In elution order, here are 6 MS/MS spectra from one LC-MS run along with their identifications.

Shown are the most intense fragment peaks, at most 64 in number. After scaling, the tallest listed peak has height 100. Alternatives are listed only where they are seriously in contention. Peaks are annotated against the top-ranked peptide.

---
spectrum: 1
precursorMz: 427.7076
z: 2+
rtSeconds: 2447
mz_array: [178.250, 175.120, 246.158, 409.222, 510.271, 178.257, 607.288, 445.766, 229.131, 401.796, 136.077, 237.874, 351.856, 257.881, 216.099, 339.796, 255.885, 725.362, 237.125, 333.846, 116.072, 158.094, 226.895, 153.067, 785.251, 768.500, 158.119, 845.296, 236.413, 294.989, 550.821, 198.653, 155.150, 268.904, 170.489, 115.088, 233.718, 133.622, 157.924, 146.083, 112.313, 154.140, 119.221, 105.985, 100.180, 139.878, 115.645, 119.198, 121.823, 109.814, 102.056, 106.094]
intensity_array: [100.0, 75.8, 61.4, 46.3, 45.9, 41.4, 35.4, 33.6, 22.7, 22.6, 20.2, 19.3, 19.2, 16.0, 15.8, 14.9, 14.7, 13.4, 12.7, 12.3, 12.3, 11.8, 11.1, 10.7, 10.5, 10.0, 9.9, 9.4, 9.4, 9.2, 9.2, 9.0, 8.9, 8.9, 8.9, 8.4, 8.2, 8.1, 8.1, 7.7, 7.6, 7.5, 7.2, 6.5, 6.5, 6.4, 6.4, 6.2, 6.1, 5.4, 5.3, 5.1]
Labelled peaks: y1 at 175.12, y2 at 246.16, y3 at 409.22, y4 at 510.27, y6 at 725.36, y1-NH3 at 158.09, y2-NH3 at 229.13, y5-NH3 at 607.29, a1 at 102.06, Y immonium at 136.08
Call: (ac)-STNTYAR
Posterior probability: 0.99
Chemical formula: C35H55N11O14; Matched intensity: 37%; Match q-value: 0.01; Protein match: Uncharacterized protein (Dhaf_0247, B8G0P6); Order not shown by the fragments: T2-N3

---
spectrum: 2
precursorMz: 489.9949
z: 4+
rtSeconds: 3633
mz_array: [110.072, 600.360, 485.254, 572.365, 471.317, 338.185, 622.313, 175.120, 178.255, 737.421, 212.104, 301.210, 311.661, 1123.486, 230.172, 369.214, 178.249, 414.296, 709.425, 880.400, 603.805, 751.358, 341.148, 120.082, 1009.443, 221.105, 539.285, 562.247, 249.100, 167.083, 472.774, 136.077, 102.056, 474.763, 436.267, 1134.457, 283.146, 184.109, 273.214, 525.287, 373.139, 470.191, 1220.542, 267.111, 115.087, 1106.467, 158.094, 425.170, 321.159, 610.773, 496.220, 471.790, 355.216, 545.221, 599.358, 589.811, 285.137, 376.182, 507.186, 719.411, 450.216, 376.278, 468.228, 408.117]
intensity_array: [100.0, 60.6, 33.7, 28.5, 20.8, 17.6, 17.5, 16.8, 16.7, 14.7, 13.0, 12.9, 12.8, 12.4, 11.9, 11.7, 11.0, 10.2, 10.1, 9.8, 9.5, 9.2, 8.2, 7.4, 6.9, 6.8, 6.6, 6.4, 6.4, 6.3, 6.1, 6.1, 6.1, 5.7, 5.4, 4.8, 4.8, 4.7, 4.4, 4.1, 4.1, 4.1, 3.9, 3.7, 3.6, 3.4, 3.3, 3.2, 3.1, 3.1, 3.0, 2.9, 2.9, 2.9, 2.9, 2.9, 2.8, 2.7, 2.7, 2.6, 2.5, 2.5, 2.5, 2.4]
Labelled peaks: y1 at 175.12, y2 at 338.19, y3 at 485.25, y4 at 622.31, y4^2 at 311.66, y5 at 751.36, y5^2 at 376.18, y6 at 880.40, y7 at 1009.44, y8 at 1123.49, y8^2 at 562.25, y9 at 1220.54, y9^2 at 610.77, y11^3 at 496.22, b1 at 301.21, b2 at 414.30, b3 at 471.32, b4 at 600.36, b5 at 737.42, b5^2 at 369.21, b7^2 at 474.76, b8^2 at 539.29, b9^2 at 603.81, y1-NH3 at 158.09, y2-NH3 at 321.16, y3-NH3 at 468.23, y8-NH3 at 1106.47, b5-H2O at 719.41, a1 at 273.21, a4 at 572.37, a5 at 709.43, int. PN-CO at 184.11, int. PN at 212.10, int. EH-H2O at 249.10, int. EH at 267.11, int. HF at 285.14, int. PNE at 341.15, int. NEE at 373.14, int. PNEE at 470.19, E immonium at 102.06, H immonium at 110.07, F immonium at 120.08, Y immonium at 136.08, cleaved tag at 230.17
Call: (tmt)-ALGEHPNEEEHFYR
Posterior probability: 0.99
Chemical formula: C84[13C]4H126N23[15N]O27; Matched intensity: 85%; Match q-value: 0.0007; Protein match: Site-specific DNA-methyltransferase (adenine-specific) (Dhaf_0179, B8FZG4); Order not shown by the fragments: none

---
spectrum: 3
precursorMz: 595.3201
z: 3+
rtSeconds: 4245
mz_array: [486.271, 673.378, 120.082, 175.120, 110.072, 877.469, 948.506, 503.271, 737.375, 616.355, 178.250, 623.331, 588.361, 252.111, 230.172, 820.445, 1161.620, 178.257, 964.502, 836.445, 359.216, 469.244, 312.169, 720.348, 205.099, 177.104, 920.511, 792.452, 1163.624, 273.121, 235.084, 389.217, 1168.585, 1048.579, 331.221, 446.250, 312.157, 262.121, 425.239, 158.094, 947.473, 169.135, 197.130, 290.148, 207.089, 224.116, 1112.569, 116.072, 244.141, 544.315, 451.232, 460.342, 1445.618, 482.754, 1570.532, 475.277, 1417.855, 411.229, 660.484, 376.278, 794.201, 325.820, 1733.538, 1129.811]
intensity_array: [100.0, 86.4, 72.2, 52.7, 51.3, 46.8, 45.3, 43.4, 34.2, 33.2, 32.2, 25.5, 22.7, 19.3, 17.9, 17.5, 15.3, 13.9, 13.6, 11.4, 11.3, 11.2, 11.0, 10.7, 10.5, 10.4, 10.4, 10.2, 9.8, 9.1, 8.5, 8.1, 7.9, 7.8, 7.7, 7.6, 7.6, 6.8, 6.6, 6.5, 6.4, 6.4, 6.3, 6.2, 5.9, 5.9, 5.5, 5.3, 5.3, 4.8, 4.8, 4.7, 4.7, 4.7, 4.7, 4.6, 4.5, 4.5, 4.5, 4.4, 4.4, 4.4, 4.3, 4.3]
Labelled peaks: y1 at 175.12, y2 at 290.15, y3 at 389.22, y4 at 486.27, y5 at 623.33, y5^2 at 312.17, y6 at 737.38, y7 at 836.45, y9 at 964.50, y9^2 at 482.75, y11 at 1168.59, b1 at 359.22, b2 at 446.25, b3 at 503.27, b4 at 616.36, b5 at 673.38, b6 at 820.45, b7 at 877.47, b8 at 948.51, b10 at 1161.62, y1-NH3 at 158.09, y2-NH3 at 273.12, y4-NH3 at 469.24, y6-NH3 at 720.35, y9-NH3 at 947.47, a1 at 331.22, a3 at 475.28, a4 at 588.36, a6 at 792.45, a8 at 920.51, int. PV-CO at 169.14, int. GF-CO at 177.10, int. PV at 197.13, int. GF at 205.10, int. NH-CO at 224.12, int. NH at 252.11, int. GFG at 262.12, int. PVD at 312.16, H immonium at 110.07, F immonium at 120.08, cleaved tag at 230.17
Call: (tmt)-ESGIGFGAVNHPVDR
Posterior probability: 0.99
Chemical formula: C75[13C]4H123N22[15N]O24; Matched intensity: 85%; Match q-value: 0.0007; Protein match: Anaerobic ribonucleoside-triphosphate reductase (Dhaf_0351, B8G1P5); Order not shown by the fragments: none

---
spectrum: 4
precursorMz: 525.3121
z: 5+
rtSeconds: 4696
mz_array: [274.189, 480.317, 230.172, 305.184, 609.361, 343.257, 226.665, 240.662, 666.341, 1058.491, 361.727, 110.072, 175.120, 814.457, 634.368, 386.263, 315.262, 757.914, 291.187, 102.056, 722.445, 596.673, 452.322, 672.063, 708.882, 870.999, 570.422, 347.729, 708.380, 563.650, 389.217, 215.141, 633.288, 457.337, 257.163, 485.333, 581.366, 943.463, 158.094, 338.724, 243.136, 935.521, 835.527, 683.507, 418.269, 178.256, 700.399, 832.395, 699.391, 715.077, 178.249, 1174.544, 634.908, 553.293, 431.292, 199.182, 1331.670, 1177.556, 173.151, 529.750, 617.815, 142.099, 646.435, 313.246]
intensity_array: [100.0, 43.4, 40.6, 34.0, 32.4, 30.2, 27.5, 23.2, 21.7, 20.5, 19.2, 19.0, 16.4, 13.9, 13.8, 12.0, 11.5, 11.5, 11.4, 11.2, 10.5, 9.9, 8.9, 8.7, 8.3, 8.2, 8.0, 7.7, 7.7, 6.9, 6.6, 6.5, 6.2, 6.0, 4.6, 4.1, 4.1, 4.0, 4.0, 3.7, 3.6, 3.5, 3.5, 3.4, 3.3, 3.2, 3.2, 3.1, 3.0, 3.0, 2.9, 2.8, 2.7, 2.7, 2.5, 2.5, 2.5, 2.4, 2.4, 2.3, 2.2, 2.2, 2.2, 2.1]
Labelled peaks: y1 at 175.12, y2 at 274.19, y3 at 389.22, y5 at 633.29, y7^2 at 553.29, y8^2 at 617.82, y9 at 1331.67, y9^2 at 666.34, y10^3 at 563.65, y11^3 at 596.67, y12^3 at 634.37, y13^3 at 672.06, y14^3 at 715.08, b1 at 343.26, b2 at 480.32, b2^2 at 240.66, b3 at 609.36, b3^2 at 305.18, b4 at 722.45, b4^2 at 361.73, b5 at 835.53, b5^2 at 418.27, b7^2 at 646.44, b7^3 at 431.29, y1-NH3 at 158.09, y2-NH3 at 257.16, a1 at 315.26, a2 at 452.32, a3 at 581.37, int. EL-CO at 215.14, int. EL at 243.14, int. VK(tmt) at 457.34, int. LVK(tmt) at 570.42, int. LLVK(tmt) at 683.51, int. PEK(tmt)D at 699.39, int. PEK(tmt)DED at 943.46, E immonium at 102.06, H immonium at 110.07, cleaved tag at 230.17
Call: (tmt)-LHELLVK(tmt)PEK(tmt)DEDDVR
Posterior probability: 0.99
Chemical formula: C108[13C]12H199N26[15N]3O35; Matched intensity: 76%; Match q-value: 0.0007; Protein match: Polyprenyl synthetase (Dhaf_3361, B8G2M9); Order not shown by the fragments: K10-D11, E12-D13

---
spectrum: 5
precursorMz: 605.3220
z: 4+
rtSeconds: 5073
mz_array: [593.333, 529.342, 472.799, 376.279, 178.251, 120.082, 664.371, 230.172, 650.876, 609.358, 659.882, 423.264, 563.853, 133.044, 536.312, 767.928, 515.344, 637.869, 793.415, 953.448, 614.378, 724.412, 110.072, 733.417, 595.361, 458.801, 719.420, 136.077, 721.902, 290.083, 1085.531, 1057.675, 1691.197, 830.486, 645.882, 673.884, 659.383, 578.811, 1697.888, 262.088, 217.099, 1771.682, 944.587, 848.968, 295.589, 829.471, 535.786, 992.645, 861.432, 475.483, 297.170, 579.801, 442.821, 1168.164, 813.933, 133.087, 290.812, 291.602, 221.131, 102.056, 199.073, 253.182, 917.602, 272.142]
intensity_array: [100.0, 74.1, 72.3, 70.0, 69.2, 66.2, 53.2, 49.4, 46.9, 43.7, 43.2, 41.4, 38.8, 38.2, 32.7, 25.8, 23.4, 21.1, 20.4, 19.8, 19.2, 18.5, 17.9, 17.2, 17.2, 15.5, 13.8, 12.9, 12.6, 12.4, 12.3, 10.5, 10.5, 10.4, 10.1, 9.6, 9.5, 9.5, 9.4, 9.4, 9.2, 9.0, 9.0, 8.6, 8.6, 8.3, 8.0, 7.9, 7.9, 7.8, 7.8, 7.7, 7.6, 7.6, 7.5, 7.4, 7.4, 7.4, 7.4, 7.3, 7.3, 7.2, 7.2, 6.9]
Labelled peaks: y1 at 376.28, y2 at 536.31, y3 at 593.33, y3^2 at 297.17, y4 at 664.37, y5 at 793.42, y6 at 953.45, b3^2 at 423.26, b4 at 944.59, b4^2 at 472.80, b5 at 1057.68, b5^2 at 529.34, b6^2 at 609.36, b7^2 at 659.88, b8^2 at 733.42, b7-H2O^2 at 650.88, b8-H2O^2 at 724.41, int. C(cam)T at 262.09, int. C(cam)E at 290.08, E immonium at 102.06, F immonium at 120.08, C(cam) immonium at 133.04, cleaved tag at 230.17
Call: (tmt)-K(tmt)EEVIC(cam)TFC(cam)EAGC(cam)K(tmt)
Posterior probability: 0.99
Chemical formula: C95[13C]12H175N22[15N]3O31S3; Matched intensity: 62%; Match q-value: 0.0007; Protein match: 4Fe-4S ferredoxin, iron-sulphur binding, conserved site (Dhaf_3777, B8FRN3); Order not shown by the fragments: K1-E3

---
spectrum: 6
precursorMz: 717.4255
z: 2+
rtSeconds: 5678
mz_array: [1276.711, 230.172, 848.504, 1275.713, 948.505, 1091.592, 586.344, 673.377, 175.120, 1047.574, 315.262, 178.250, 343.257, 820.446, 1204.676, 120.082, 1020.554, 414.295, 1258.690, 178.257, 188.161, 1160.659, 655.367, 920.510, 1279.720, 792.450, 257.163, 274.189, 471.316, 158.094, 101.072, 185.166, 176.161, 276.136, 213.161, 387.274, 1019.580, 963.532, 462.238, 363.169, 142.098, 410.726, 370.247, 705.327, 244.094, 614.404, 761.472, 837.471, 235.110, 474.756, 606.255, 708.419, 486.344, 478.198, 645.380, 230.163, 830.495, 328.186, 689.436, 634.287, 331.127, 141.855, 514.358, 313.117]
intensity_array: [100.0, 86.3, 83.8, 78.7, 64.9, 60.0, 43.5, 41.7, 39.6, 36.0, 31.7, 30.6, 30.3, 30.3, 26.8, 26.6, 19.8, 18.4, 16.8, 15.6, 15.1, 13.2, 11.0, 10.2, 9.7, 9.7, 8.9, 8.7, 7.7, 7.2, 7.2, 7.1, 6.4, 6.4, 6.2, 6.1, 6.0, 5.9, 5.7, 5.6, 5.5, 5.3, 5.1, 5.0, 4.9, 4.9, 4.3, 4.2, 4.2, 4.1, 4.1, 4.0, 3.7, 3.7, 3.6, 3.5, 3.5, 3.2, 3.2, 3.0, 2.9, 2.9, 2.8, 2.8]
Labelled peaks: y1 at 175.12, y2 at 274.19, y3 at 387.27, y4 at 486.34, y5 at 614.40, y6 at 761.47, y7 at 848.50, y8 at 963.53, y9 at 1020.55, y10 at 1091.59, b1 at 343.26, b2 at 414.30, b3 at 471.32, b4 at 586.34, b5 at 673.38, b6 at 820.45, b7 at 948.51, b8 at 1047.57, b9 at 1160.66, y1-NH3 at 158.09, y2-NH3 at 257.16, y3-NH3 at 370.25, y7-H2O at 830.50, b5-H2O at 655.37, a1 at 315.26, a5 at 645.38, a6 at 792.45, a7 at 920.51, a8 at 1019.58, precursor-H2O^2 at 708.42, int. VI-CO at 185.17, int. VI at 213.16, int. SF at 235.11, int. AGD at 244.09, int. FQ at 276.14, int. AGDS at 331.13, int. SFQ at 363.17, int. SFQV at 462.24, int. DSFQ at 478.20, Q immonium at 101.07, F immonium at 120.08, cleaved tag at 230.17
Call: (tmt)-LAGDSFQVIVR
Posterior probability: 0.99
Chemical formula: C62[13C]4H109N16[15N]O18; Matched intensity: 69%; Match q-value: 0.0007; Protein match: Methyl-accepting chemotaxis sensory transducer (Dhaf_0686, B8FVW4); Order not shown by the fragments: none

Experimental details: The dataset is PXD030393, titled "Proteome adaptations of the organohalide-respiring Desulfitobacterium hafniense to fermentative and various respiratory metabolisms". Organism(s): Desulfitobacterium hafniense DCB-2. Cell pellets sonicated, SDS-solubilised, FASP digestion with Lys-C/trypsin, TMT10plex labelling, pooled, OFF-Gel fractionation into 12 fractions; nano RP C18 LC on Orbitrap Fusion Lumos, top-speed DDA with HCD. Sample conditions: strain: DCB-2; material: cells; extract: OFF-Gel peptide fraction; fraction: 03. Protease used: trypsin. Peptides were fragmented with HCD and the spectra were recorded on Orbitrap Fusion Lumos.